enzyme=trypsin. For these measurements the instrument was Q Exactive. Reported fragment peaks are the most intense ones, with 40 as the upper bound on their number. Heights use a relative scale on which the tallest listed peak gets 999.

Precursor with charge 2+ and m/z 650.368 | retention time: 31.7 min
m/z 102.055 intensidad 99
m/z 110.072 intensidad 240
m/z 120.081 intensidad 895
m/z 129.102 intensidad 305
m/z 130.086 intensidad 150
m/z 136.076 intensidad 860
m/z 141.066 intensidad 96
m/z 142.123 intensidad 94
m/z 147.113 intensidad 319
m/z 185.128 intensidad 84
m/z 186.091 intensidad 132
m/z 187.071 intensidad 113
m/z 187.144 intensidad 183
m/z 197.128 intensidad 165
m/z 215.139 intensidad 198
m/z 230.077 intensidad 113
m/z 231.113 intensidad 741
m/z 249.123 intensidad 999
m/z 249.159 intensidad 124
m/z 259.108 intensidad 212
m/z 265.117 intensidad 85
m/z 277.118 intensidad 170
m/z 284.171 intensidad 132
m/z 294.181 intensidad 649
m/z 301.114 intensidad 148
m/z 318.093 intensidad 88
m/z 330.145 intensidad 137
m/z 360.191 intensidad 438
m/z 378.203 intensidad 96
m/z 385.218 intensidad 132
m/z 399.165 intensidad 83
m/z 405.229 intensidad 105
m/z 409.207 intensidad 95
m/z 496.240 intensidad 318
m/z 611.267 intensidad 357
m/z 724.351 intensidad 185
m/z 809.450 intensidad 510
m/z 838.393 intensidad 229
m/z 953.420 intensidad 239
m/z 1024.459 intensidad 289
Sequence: LTYLPLDVTHK, near certain, 99%
Modified residues: none
Chemical formula: C61H98N14O17
Theoretical neutral mass: 1298.7234 Da
Backbone bonds with an ion: 6 of 10
Neutral mass: 1298.721 Da
Order not fixed by the main ion series: L1-T2, P5-V8
Marked peaks:
m/z 102.055 intensidad 99 unassigned
m/z 110.072 intensidad 240 H immonium
m/z 120.081 intensidad 895 unassigned
m/z 129.102 intensidad 305 y1-H2O
m/z 130.086 intensidad 150 y1-NH3
m/z 136.076 intensidad 860 Y immonium
m/z 141.066 intensidad 96 unassigned
m/z 142.123 intensidad 94 unassigned
m/z 147.113 intensidad 319 y1
m/z 185.128 intensidad 84 unassigned
m/z 186.091 intensidad 132 unassigned
m/z 187.071 intensidad 113 unassigned
m/z 187.144 intensidad 183 a2
m/z 197.128 intensidad 165 b2-H2O
m/z 215.139 intensidad 198 b2
m/z 230.077 intensidad 113 unassigned
m/z 231.113 intensidad 741 unassigned
m/z 249.123 intensidad 999 unassigned
m/z 249.159 intensidad 124 unassigned
m/z 259.108 intensidad 212 unassigned
m/z 265.117 intensidad 85 unassigned
m/z 277.118 intensidad 170 unassigned
m/z 284.171 intensidad 132 y2
m/z 294.181 intensidad 649 unassigned
m/z 301.114 intensidad 148 unassigned
m/z 318.093 intensidad 88 unassigned
m/z 330.145 intensidad 137 unassigned
m/z 360.191 intensidad 438 b3-H2O
m/z 378.203 intensidad 96 b3
m/z 385.218 intensidad 132 y3
m/z 399.165 intensidad 83 unassigned
m/z 405.229 intensidad 105 y7^2+
m/z 409.207 intensidad 95 unassigned
m/z 496.240 intensidad 318 unassigned
m/z 611.267 intensidad 357 unassigned
m/z 724.351 intensidad 185 unassigned
m/z 809.450 intensidad 510 y7
m/z 838.393 intensidad 229 unassigned
m/z 953.420 intensidad 239 unassigned
m/z 1024.459 intensidad 289 unassigned
Likely co-fragmented peptide: EFADNLDSDFK/2 at m/z 650.79, with b2 277.118, y2 294.181, y3 409.207, y4 496.240, y5 611.267, y6 724.351, y7 838.393, y8 953.420, y9 1024.459